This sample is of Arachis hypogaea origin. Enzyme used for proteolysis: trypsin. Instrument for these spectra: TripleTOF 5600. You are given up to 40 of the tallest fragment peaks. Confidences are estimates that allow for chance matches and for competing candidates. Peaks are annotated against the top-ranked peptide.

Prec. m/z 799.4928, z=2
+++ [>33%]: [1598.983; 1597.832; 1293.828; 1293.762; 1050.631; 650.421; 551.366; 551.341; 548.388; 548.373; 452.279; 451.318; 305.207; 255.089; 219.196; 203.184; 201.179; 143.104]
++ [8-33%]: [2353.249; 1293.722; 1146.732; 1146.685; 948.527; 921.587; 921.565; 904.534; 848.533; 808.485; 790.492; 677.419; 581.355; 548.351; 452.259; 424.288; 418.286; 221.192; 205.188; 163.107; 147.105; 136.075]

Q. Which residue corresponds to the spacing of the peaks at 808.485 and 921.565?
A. A residue mass of 113.084, that of leucine or isoleucine (L/I), matches the observed gap of 113.080.

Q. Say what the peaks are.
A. 548.373 [y(2)]; 452.279 [b(1)]; 451.318 [y(1)]; 1050.631 [b(7)]; 551.341 [b(2)]; 650.421 [b(3)]; 790.492 [y(4)]; 1146.685 [y(8)]; 921.565 [b(6)]; 808.485 [b(5)]; 424.288 [a(1)]; 677.419 [y(3)]

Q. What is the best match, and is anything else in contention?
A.
1. [+304.2054]-FVVSALEPK[+304.2054] [99%]

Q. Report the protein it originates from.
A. Nicalin (Ahy_B03g068667, A0A445AAF9), residues 188 to 196 (other genes whose proteins hold it: 1).